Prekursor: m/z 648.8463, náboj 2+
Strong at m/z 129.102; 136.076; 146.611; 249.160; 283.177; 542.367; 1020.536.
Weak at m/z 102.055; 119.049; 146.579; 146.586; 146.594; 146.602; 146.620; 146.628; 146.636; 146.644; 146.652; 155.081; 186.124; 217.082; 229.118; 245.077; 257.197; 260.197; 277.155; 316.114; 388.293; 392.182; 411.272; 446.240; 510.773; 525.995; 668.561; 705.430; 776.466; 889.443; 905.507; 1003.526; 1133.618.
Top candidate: YLDEAYPGKKL
Probability: 0.99
Alternatives: none in contention
Molecular formula: C61H93N13O18
Calculated mass: 1295.6762 Da
Share of listed intensity explained: 72%
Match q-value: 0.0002
Protein's organism: Homo sapiens
Order taken from the database: P7-G8, K10-L11
Peak annotations:
y2: 260.20
y3: 388.29
y5: 542.37
y6: 705.43
y7: 776.47
y8: 905.51
y9: 1020.54
y9++: 510.77
y10: 1133.62
b2: 277.16
b3: 392.18
a2: 249.16
int PG: 155.08
int GK: 186.12
int DE-CO: 217.08
int LD: 229.12
int DE: 245.08
int KK: 257.20
int PGK: 283.18
int DEA: 316.11
int PGKK: 411.27
int YPGK: 446.24
E immonium: 102.06
Y immonium: 136.08

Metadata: This one is from Homo sapiens. Sample details: run type: fraction series; strain: SK-N-MC expressing HLA-A*02:01; material: cells; health: Ewing sarcoma; treatment: interferon gamma; dose: 100 IU/mL; time: 24 h; extract: HLA class I peptides (bb7.2 immunoprecipitation); fraction: 6. These peptides were analyzed without prior protease digestion. Instrument used: Orbitrap Fusion. Fragmentation used: HCD.